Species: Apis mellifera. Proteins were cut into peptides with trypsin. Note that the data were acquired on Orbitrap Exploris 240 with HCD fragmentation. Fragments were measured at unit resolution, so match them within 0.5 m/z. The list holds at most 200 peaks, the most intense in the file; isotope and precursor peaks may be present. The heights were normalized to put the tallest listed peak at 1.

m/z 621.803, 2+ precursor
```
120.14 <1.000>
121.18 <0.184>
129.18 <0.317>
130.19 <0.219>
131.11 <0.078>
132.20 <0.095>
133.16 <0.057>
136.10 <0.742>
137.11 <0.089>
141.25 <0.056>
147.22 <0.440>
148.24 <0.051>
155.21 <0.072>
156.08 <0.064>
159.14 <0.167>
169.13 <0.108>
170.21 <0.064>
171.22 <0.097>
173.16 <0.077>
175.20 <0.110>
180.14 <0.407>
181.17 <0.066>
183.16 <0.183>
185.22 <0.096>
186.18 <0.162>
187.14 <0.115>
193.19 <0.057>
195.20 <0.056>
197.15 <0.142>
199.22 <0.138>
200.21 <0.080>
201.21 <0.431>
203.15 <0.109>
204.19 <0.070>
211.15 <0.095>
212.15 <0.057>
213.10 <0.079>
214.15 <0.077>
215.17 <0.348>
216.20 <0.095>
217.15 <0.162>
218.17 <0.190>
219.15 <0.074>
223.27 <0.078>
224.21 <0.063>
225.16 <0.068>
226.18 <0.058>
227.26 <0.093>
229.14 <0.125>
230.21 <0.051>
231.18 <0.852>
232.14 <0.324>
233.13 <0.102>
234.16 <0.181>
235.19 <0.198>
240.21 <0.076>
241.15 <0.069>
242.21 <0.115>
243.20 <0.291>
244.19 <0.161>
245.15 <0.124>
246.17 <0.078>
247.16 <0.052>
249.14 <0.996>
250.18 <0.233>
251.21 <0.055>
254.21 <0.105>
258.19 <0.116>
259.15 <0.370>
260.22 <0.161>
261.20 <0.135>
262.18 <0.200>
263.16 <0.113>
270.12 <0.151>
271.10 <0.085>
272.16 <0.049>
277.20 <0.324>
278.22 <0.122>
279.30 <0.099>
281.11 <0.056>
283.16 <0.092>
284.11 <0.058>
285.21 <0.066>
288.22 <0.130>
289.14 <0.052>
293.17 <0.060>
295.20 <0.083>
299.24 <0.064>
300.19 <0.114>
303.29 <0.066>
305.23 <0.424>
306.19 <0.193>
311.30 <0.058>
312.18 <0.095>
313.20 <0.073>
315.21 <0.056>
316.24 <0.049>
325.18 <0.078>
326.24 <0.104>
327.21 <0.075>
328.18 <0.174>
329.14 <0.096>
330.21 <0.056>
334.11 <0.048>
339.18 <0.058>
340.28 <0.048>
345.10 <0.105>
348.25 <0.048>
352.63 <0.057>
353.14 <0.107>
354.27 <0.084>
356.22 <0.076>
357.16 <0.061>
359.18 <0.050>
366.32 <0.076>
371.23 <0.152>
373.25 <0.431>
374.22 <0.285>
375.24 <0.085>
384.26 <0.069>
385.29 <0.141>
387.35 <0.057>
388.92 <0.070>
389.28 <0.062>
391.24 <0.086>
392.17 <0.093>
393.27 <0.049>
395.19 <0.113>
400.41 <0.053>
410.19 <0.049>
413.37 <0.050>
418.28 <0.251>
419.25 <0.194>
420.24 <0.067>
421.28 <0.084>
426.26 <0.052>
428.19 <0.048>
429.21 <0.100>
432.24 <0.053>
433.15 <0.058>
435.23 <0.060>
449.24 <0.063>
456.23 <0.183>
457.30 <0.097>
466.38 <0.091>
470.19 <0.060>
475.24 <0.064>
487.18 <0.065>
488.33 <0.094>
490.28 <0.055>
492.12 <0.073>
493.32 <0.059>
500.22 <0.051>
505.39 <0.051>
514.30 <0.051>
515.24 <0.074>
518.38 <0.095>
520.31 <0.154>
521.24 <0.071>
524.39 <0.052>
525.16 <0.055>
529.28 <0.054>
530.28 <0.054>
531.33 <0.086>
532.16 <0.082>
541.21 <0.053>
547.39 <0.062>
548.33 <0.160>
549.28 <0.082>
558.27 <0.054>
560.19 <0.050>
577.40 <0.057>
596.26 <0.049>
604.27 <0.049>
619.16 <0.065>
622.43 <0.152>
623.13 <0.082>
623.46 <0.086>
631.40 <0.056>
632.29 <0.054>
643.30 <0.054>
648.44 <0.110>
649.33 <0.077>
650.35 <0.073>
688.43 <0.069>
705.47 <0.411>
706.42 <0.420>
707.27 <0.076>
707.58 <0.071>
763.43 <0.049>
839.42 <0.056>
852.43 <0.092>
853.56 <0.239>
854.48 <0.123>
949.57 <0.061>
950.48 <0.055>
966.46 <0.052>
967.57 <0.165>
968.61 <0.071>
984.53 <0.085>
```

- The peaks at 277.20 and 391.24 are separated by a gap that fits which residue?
  Subtraction gives 114.04, which matches the residue mass of asparagine (N) (114.04).

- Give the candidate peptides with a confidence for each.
  EFNFGTELSAK (confidence 99%)

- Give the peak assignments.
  {"147.22": "y1", "218.17": "y2", "305.23": "y3", "418.28": "y4", "547.39": "y5", "648.44": "y6", "705.47": "y7", "852.43": "y8", "277.20": "b2", "391.24": "b3", "129.18": "y1-H2O", "201.21": "y2-NH3", "288.22": "y3-NH3", "631.40": "y6-NH3", "688.43": "y7-NH3", "949.57": "y9-NH3", "259.15": "b2-H2O", "373.25": "b3-H2O", "520.31": "b4-H2O", "249.14": "a2", "120.14": "imm(F)"}

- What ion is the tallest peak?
  Identity of m/z 120.14: imm(F) - the immonium ion of phenylalanine.

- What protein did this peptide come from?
  Apolipophorins (LOC408961, A0A7M7SQ18), residues 1288 to 1298.

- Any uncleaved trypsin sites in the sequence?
  The peptide contains none.

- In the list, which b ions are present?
  b2 and b3.